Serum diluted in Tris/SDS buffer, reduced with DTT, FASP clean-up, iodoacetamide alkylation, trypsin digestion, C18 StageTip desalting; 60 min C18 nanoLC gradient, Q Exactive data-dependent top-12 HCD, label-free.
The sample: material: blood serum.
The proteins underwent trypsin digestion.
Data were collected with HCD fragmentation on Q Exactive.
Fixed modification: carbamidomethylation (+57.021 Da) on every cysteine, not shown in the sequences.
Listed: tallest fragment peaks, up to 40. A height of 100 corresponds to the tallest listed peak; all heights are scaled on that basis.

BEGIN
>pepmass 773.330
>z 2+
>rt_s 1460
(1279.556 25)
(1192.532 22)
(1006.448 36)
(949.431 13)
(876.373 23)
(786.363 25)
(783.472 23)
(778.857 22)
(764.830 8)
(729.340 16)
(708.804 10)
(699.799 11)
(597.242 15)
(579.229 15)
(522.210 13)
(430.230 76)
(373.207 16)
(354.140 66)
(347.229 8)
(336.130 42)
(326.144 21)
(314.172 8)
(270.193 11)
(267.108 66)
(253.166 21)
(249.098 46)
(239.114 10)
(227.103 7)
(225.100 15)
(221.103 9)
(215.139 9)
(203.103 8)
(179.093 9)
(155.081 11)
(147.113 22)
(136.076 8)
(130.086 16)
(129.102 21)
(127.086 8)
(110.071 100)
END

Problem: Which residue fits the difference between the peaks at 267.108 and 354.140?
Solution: Difference 87.032, in line with serine (S) (residue mass 87.032).

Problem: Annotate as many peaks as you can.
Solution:
147.113,y1 +K
373.207,y3 +PE
430.230,y4 +G
729.340,y7 +PSD
786.363,y8 +G
949.431,y9 +Y
1006.448,y10 +G
1192.532,y11 +W
1279.556,y12 +S
267.108,b2 +[Acetyl]-SH
354.140,b3 +S
597.242,b5 +WG
129.102,y1-H2O
130.086,y1-NH3
699.799,y13-H2O(2+)
249.098,b2-H2O
336.130,b3-H2O
522.210,b4-H2O
579.229,b5-H2O
239.114,a2
326.144,a3
127.086,internal GP-CO
155.081,internal GP
225.100,internal HS
227.103,internal PE
110.071,imm. H
136.076,imm. Y

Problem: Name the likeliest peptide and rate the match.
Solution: [Acetyl]-SHSWGYGPSDGPEK
Estimated confidence: firm
Runners-up: none in contention

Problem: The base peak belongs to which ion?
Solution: The peak at m/z 110.071 is assigned to imm. H, which represents the immonium ion of histidine.

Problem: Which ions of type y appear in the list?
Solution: y1, y3, y4, y7, y8, y9, y10, y11 and y12.